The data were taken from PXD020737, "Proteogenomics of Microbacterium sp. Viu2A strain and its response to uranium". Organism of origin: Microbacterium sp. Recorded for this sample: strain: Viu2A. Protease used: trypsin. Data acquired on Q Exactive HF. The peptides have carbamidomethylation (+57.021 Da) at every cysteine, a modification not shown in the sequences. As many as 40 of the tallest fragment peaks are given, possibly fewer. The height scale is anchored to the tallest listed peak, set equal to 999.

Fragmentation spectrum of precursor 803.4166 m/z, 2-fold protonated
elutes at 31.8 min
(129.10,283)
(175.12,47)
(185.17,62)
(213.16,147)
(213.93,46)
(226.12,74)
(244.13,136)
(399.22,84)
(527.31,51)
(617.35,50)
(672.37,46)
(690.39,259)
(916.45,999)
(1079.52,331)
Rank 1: VLADKYPSDTNVQR
ID confidence: good
Mods: none | Backbone bonds with an ion: 6 of 13 | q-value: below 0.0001 | Protein: Elongation factor Tu (tuf, A0ACD4B3X4) | Position in protein: 35-48 | Precursor neutral mass: 1604.819 Da | Order not shown by the fragments: V1-L2, A3-D4, P7-D9, T10-Q13
Peak annotations:
y(1)	175.12
a(2)	185.17
b(2)	213.16
DK internal	244.13
b(4)	399.22
b(5)	527.31
y(5)	617.35
b(6)-H2O	672.37
b(6)	690.39
y(8)	916.45
y(9)	1079.52